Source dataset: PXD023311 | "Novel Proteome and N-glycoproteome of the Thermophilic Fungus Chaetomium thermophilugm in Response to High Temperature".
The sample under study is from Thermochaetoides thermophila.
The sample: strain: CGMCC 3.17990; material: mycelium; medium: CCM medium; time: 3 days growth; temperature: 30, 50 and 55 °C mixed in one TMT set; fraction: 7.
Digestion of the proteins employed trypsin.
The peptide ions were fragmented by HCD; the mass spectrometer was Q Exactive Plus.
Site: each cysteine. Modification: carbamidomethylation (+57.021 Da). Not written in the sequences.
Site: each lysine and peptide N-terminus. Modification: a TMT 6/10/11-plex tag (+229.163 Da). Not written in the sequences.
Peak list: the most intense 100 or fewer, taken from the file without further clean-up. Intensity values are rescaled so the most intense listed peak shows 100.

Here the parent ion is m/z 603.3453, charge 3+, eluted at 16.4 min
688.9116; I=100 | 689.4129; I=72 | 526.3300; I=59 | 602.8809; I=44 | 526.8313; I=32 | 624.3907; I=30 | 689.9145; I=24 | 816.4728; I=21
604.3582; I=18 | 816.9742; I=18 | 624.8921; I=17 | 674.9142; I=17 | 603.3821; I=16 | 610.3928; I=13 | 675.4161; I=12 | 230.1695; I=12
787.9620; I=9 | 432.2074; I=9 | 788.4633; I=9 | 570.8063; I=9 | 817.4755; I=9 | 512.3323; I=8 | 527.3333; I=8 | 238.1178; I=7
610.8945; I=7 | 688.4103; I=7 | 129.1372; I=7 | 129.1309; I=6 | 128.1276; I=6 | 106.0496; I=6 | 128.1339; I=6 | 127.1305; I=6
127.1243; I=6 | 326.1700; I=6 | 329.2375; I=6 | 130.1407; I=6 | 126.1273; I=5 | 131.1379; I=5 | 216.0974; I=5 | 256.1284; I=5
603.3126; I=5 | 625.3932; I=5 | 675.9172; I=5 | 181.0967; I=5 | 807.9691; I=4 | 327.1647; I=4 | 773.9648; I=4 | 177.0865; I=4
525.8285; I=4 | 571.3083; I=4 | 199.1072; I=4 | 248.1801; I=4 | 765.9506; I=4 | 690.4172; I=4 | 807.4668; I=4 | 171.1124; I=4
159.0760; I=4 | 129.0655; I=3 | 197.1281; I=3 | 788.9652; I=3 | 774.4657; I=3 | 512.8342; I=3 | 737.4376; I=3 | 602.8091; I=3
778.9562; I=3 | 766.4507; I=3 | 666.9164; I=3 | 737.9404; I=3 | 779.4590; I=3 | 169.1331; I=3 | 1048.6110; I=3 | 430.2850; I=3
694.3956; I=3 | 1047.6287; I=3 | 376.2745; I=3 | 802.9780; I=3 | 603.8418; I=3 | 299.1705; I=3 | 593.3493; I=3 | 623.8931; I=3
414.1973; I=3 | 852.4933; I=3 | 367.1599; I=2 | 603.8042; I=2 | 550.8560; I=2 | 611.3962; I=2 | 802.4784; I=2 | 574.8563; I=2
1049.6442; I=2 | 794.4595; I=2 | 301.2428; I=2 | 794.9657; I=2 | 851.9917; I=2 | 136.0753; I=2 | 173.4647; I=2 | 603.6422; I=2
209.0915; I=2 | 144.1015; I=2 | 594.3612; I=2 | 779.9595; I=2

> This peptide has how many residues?
13 amino acid residues.

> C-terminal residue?
S, serine.

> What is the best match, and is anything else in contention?
VTYTKPVEPTGAS 99%

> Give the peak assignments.
106.0496 y1 +S, 177.0865 y2 +A, 432.2074 y5 +PTG, 329.2375 b1 +V, 430.2850 b2 +T, 593.3493 b3 +Y, 694.3956 b4 +T, 526.3300 b5²⁺ +K, 574.8563 b6²⁺ +P, 624.3907 b7²⁺ +V, 688.9116 b8²⁺ +E, 737.4376 b9²⁺ +P, 787.9620 b10²⁺ +T, 816.4728 b11²⁺ +G, 851.9917 b12²⁺ +A, 159.0760 y2-H2O, 216.0974 y3-H2O, 414.1973 y5-H2O, 778.9562 b10-H2O²⁺, 807.4668 b11-H2O²⁺, 301.2428 a1, 129.0655 int GA, 169.1331 int PV-CO, 171.1124 int PT-CO, 181.0967 int PT-H2O, 197.1281 int PV, 199.1072 int PT, 238.1178 int PTG-H2O, 256.1284 int PTG, 326.1700 int PVE, 327.1647 int PTGA, 136.0753 imm(Y), 230.1695 intact tag, 126.1273 reporter, 127.1243 reporter, 127.1305 reporter, 128.1276 reporter, 128.1339 reporter, 129.1309 reporter, 129.1372 reporter, 130.1407 reporter, 131.1379 reporter, 526.8313 b5²⁺+i, 527.3333 b5²⁺+2i, 624.8921 b7²⁺+i, 625.3932 b7²⁺+2i, 689.4129 b8²⁺+i, 689.9145 b8²⁺+2i, 690.4172 b8²⁺+3i, 737.9404 b9²⁺+i, 779.4590 b10-H2O²⁺+i, 779.9595 b10-H2O²⁺+2i, 788.4633 b10²⁺+i, 788.9652 b10²⁺+2i, 807.9691 b11-H2O²⁺+i, 816.9742 b11²⁺+i, 817.4755 b11²⁺+2i, 852.4933 b12²⁺+i